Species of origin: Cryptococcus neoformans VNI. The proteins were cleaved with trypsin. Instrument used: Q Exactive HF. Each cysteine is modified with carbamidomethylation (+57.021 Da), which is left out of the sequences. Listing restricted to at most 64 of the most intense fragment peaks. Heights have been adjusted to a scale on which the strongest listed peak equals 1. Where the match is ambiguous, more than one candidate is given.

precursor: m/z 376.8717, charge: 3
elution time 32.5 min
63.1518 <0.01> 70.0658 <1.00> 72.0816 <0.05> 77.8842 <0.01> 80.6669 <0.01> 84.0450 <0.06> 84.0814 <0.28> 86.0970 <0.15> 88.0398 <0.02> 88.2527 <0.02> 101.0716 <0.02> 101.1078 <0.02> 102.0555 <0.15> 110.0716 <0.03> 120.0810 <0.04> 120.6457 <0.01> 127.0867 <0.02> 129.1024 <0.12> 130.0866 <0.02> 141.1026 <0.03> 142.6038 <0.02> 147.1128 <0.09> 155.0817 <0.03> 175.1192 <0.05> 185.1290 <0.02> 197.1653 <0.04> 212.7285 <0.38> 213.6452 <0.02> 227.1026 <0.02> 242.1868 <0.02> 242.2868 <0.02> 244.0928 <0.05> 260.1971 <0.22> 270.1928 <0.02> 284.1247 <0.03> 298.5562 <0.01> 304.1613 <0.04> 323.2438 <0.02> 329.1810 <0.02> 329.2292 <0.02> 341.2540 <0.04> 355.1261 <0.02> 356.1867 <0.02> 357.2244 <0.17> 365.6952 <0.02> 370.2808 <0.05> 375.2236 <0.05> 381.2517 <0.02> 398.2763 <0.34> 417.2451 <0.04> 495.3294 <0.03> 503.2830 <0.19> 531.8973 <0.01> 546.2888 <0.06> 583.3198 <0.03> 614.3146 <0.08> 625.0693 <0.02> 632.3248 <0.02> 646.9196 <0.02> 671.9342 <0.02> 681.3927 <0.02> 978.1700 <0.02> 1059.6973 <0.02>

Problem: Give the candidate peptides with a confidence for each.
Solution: {"RLSPEEIER": "99%"}

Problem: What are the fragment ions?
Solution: 70.0658 = immonium P | 84.0450 = immonium E-18 | 86.0970 = immonium L/I | 102.0555 = immonium E | 127.0867 = b2-17^2 | 175.1192 = y1 | 270.1928 = b2 | 304.1613 = y2 | 329.2292 = a3 | 357.2244 = b3 | 417.2451 = y3 | 546.2888 = y4 | 583.3198 = b5
Further peaks fit a co-eluting peptide: KVLGPEGADIK [z=3] - 147.1128 = y1 | 260.1971 = y2 | 341.2540 = b3 | 375.2236 = y3 | 398.2763 = b4 | 495.3294 = b5 | 503.2830 = y5 | 632.3248 = y6 | 681.3927 = b7